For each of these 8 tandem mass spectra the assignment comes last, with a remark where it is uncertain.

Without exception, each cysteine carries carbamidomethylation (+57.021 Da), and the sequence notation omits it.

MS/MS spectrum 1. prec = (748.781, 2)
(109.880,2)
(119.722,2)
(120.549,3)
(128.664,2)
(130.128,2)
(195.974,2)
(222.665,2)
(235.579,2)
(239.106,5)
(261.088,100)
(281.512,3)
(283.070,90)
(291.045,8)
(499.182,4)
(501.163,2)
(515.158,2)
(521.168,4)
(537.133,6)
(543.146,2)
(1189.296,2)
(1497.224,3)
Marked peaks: none made
Sequence: unidentified
Observed mass: 1495.547 Da

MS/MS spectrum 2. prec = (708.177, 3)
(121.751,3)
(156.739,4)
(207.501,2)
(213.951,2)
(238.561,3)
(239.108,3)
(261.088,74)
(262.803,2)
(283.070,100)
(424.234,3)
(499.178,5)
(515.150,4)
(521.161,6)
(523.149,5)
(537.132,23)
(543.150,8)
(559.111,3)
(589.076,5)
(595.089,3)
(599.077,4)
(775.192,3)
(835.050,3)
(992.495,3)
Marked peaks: none made
Sequence: unidentified
Observed mass: 2121.509 Da

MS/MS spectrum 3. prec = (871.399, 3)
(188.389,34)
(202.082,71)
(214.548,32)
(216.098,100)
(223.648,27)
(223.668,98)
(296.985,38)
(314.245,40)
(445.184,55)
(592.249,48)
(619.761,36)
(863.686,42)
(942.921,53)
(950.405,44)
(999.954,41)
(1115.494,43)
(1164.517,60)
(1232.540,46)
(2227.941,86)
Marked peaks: none made
Sequence: no peptide assigned
Observed mass: 2611.175 Da

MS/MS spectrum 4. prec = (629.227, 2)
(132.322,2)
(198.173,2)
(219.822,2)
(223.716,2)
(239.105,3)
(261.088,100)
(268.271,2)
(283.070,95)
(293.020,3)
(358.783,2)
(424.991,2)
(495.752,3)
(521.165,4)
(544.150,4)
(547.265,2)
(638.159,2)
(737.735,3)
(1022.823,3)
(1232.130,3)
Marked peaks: none made
Sequence: none found
Observed mass: 1256.439 Da

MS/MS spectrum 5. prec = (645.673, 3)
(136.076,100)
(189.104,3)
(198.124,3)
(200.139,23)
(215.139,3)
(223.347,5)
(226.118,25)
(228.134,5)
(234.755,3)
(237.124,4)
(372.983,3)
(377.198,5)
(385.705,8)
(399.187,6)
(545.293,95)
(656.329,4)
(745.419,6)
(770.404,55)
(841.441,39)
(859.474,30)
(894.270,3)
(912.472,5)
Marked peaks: none made
Sequence: no peptide assigned
Observed mass: 1933.997 Da

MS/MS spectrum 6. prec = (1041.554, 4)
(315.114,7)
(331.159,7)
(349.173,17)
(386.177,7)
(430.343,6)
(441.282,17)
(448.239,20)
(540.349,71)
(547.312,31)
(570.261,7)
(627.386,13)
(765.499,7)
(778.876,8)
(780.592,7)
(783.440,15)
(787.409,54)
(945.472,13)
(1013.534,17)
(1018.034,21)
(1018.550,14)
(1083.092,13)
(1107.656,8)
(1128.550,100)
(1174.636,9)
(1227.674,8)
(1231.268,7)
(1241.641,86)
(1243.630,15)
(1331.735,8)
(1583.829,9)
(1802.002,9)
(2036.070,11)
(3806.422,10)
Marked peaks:
y3 +DSK 349.173
y4 +V 448.239
y5 +V 547.312
y7 +HV 783.440
y9 +TE 1013.534
y10 +D 1128.550
y11 +I 1241.641
y18²⁺ 1018.034
b4 441.282
b5 +V 540.349
b6 +S 627.386
b7 +C 787.409
y3-H2O 331.159
internal-CPG 315.114
Sequence: KAQLVSCPGCMAVTSLLALKPLIENNLIDTEHVVVDSK
Reliability: strong, 90%
Modified residues: only the fixed ones | Elemental formula: C181H308N48O57S3 | Monoisotopic mass: 4162.1840 Da | Matched intensity: 73% | Source protein: Putative [LysW]-L-2-aminoadipate/[LysW]-L-glutamate phosphate reductase (argC, A0A060HRX8) | Observed mass: 4162.187 Da

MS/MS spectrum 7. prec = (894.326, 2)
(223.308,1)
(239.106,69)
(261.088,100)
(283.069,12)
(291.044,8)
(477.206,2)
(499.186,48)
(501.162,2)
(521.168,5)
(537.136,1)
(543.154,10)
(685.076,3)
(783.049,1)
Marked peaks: none made
Sequence: no peptide assigned
Observed mass: 1786.637 Da

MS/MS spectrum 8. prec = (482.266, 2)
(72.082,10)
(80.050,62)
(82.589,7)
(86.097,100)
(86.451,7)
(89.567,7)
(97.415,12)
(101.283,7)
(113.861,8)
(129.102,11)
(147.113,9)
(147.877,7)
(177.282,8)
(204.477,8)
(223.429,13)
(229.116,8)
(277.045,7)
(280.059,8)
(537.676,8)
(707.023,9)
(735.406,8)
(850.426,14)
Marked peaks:
y1 +K 147.113
y6 735.406
y7 +D 850.426
b2 +LD 229.116
y1-H2O 129.102
V immonium 72.082
L/I immonium 86.097
Sequence: LDADRFVK
Reliability: very weak, 35%
Runners-up: anything else (moderate, 65%)
Observed mass: 962.517 Da

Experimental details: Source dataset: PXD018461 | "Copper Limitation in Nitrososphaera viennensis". organism=Nitrososphaera viennensis EN76. Proteins were subjected to digestion with trypsin. Instrument used: Q Exactive Plus. Charge deconvolution was applied to those fragments whose charge was readable.